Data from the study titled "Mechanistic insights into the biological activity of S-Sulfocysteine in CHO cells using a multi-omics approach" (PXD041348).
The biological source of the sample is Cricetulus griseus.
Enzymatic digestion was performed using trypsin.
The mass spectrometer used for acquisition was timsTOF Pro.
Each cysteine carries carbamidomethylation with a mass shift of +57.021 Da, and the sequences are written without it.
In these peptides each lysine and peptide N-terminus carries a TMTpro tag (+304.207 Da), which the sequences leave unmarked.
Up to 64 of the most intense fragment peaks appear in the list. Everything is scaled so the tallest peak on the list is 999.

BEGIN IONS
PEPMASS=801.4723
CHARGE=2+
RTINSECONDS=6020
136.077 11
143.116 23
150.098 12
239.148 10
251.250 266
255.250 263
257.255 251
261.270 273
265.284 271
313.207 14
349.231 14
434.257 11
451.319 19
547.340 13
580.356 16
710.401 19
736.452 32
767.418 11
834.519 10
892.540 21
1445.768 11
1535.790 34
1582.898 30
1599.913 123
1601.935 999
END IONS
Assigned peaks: 451.319 -> y1 +K; 580.356 -> y2 +E; 736.452 -> y4 +GV; 892.540 -> y6 +GV; 434.257 -> b1 +E; 547.340 -> b2 +L; 710.401 -> b3 +Y; 767.418 -> b4 +G; 1601.935 -> parent; 136.077 -> imm. Y
Peptide: ELYGVGVEK
Probability correct: 0.90
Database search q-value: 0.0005
Observed mass: 1600.930 Da
Order taken from the database: G6-V7